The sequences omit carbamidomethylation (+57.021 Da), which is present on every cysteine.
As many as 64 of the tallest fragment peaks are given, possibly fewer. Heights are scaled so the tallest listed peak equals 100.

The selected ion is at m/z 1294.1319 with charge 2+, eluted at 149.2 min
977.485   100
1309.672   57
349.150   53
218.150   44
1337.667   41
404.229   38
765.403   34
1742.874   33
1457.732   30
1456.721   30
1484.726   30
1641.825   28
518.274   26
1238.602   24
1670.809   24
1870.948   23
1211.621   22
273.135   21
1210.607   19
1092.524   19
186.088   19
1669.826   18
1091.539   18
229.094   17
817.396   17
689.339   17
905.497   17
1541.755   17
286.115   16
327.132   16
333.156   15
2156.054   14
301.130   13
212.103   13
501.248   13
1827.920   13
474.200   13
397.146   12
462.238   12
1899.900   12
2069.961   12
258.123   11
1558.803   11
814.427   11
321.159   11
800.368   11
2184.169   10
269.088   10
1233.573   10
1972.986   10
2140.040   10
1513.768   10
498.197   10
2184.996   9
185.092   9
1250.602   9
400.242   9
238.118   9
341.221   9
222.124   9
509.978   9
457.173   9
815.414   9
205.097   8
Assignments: 186.088 = GQ internal, 205.097 = FG internal, 218.150 = y2, 229.094 = NN internal, 258.123 = WA internal, 273.135 = NW-CO internal, 286.115 = GNN internal, 301.130 = NW internal, 321.159 = a3, 327.132 = PDN internal, 333.156 = FGQ internal, 349.150 = b3, 404.229 = y3, 462.238 = b4, 474.200 = PDNF internal, 501.248 = y4-NH3, 518.274 = y4, 689.339 = y6, 765.403 = b6, 800.368 = y8-NH3, 817.396 = y8, 977.485 = b8, 1091.539 = b9, 1092.524 = b20++, 1210.607 = a10, 1211.621 = a10 iso1, 1233.573 = y12-NH3, 1238.602 = b10, 1250.602 = y12, 1309.672 = a11, 1337.667 = b11, 1484.726 = b12, 1513.768 = a13, 1541.755 = b13, 1641.825 = a14, 1669.826 = b14, 2069.961 = b19
Peptide: YGQIFRPDNFVFGQTGAGNNWAK (0.99)
Modifications: none
Error: +3.4 ppm
Share of listed intensity explained: 70%
Protein match: Tubulin beta-1/beta-2 chain (TUBB1, P04690)
Position in protein: 81-103
Taxon: Chlamydomonas reinhardtii
Cleavage: one end was not made by the enzyme
Order not fixed by the main ion series: Y1-Q3, F5-R6, P7-D8, G16-A17, G18-N19, A22-K23

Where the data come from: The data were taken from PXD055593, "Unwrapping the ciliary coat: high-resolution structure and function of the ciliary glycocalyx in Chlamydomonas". The biological material was derived from Chlamydomonas reinhardtii. Recorded for this sample: strain: M32; genotype: wild type; material: isolated cilia. The sample was digested using trypsin. Note that the data were acquired on Q Exactive HF with HCD fragmentation.